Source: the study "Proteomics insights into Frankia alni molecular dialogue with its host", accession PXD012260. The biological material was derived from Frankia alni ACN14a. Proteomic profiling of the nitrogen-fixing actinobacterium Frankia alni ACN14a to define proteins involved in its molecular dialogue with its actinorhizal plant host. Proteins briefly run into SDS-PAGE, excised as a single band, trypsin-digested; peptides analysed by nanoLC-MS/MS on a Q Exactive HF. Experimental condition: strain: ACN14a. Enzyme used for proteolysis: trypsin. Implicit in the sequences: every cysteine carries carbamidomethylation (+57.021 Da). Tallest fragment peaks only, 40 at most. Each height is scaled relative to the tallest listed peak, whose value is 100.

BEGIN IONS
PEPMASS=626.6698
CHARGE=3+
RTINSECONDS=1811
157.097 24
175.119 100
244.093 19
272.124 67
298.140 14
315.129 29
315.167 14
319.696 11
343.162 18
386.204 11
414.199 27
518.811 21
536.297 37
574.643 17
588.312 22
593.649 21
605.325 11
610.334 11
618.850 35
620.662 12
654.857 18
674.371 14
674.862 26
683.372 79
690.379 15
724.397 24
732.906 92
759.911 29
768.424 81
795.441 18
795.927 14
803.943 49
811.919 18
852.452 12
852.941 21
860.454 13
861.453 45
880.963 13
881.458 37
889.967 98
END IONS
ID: VGDAAVEAELREHVARR
P(correct): 99%
Mods: none; Formula: C78H132N28O26; Calculated mass: 1876.9868 Da; Precursor error: +0.4 ppm; Bond coverage: 10 of 16; Organism: Frankia alni
Fragment assignments:
| m/z | ion |
|---|---|
| 175.119 | y1 +R |
| 319.696 | y5++ |
| 518.811 | y8++ +LRE |
| 618.850 | y10++ +AE |
| 683.372 | y11++ +E |
| 732.906 | y12++ +V |
| 768.424 | y13++ +A |
| 803.943 | y14++ +A |
| 536.297 | y14+++ |
| 861.453 | y15++ +D |
| 574.643 | y15+++ |
| 889.967 | y16++ +G |
| 593.649 | y16+++ |
| 157.097 | b2 +VG |
| 272.124 | b3 +D |
| 343.162 | b4 +A |
| 414.199 | b5 +A |
| 852.452 | b16++ |
| 610.334 | y10-NH3++ |
| 674.371 | y11-H2O++ |
| 674.862 | y11-NH3++ |
| 724.397 | y12-NH3++ |
| 759.911 | y13-NH3++ |
| 852.941 | y15-NH3++ |
| 880.963 | y16-H2O++ |
| 881.458 | y16-NH3++ |
| 315.167 | a4 |
| 386.204 | a5 |
| 620.662 | precursor-H2O+++ |
| 244.093 | int. GDA |
| 315.129 | int. GDAA |